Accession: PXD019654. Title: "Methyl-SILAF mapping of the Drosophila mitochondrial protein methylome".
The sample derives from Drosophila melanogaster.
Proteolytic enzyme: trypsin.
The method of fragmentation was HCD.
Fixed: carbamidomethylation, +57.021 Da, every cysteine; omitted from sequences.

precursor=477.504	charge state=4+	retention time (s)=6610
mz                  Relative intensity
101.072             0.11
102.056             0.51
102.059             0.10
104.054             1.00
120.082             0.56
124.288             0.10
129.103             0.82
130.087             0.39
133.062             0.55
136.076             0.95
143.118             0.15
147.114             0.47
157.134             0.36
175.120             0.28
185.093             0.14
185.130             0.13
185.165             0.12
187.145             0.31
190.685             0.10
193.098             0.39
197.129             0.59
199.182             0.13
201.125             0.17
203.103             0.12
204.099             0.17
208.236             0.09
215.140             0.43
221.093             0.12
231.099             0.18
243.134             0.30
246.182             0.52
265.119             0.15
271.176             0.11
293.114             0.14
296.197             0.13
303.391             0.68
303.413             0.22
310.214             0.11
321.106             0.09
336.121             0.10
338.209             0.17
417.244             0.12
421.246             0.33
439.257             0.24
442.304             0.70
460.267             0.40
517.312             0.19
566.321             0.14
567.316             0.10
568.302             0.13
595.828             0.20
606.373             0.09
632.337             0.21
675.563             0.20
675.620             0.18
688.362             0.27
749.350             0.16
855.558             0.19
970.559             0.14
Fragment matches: a_1 102.056, Imm-M 104.054, y_1-H2O 129.103, y_1-NH3 130.087, Imm-Y 136.076, y_1 147.114, a_2 215.140, b_2 243.134, y_2 246.182, internal PVV 296.197, internal IPV 310.214, internal GYD 336.121, b_3-H2O 338.209, b_4-H2O 439.257, y_4 442.304, y_10^2 567.316, b_5-H2O 568.302, y_11^2 595.828, y_9 970.559
Potential peptides:
#1 ELLTEMGYDGDKIPVVK - fairly confident
Mods: none; Theoretical neutral mass: 1905.9758 Da; Bonds covered: 7 of 16; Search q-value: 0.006; Precursor neutral mass: 1905.987 Da; Stretches of unproven order: E1-L2, L3-M6, D9-I13, P14-V15